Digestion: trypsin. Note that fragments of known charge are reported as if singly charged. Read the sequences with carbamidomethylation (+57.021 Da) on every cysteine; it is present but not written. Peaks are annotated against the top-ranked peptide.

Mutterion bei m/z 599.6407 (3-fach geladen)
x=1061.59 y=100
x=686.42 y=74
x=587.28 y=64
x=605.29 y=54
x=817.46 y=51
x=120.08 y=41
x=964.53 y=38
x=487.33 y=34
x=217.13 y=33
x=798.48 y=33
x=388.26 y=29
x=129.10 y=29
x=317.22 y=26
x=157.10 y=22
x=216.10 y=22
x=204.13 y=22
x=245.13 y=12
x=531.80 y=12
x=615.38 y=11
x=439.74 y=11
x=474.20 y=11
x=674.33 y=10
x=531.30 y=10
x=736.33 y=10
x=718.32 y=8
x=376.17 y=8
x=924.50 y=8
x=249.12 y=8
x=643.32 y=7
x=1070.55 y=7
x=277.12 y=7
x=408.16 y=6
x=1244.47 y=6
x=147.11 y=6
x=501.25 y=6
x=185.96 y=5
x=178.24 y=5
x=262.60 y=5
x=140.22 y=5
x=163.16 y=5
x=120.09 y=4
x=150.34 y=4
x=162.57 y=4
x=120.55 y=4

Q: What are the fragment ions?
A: 147.11 = y1, 204.13 = y2, 317.22 = y3, 388.26 = y4, 487.33 = y5, 615.38 = y6, 686.42 = y7, 817.46 = y8, 964.53 = y9, 1061.59 = y10, 531.30 = y10^2, 277.12 = b2, 605.29 = b5, 736.33 = b6, 129.10 = y1-H2O, 474.20 = b4-H2O, 587.28 = b5-H2O, 718.32 = b6-H2O, 249.12 = a2, 216.10 = internal-TN, 217.13 = internal-PF-CO, 245.13 = internal-PF, 376.17 = internal-MPF, 674.33 = internal-PFMAQV, 120.08 = F immonium

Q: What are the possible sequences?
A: EFTNLMPFMAQVALGK [99%]